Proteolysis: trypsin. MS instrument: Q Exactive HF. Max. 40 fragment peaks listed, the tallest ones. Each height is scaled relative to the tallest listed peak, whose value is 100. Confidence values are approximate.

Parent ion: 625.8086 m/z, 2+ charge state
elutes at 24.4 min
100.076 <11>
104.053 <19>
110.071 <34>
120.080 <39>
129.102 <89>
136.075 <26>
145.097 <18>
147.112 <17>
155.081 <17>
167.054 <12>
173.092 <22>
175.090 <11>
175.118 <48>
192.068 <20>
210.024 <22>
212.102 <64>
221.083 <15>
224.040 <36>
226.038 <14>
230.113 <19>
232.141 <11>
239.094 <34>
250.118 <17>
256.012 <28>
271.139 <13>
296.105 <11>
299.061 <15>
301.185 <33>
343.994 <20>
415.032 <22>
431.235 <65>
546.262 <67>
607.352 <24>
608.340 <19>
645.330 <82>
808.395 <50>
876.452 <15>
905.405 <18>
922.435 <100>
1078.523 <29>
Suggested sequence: ATGVNYVDAQGR - confident
Modified residues: none; Precursor error: -2.0 ppm; Share of listed intensity explained: 53%; Observed mass: 1249.603 Da; Order not fixed by the main ion series: A1-T2, A9-Q10
Peak labels: [(175.118, "y1"), (232.141, "y2"), (431.235, "y4"), (546.262, "y5"), (645.330, "y6"), (808.395, "y7"), (922.435, "y8"), (1078.523, "y10"), (173.092, "b2"), (230.113, "b3"), (905.405, "y8-NH3"), (155.081, "b2-H2O"), (212.102, "b3-H2O"), (145.097, "a2"), (271.139, "GVN internal"), (136.075, "imm Y")]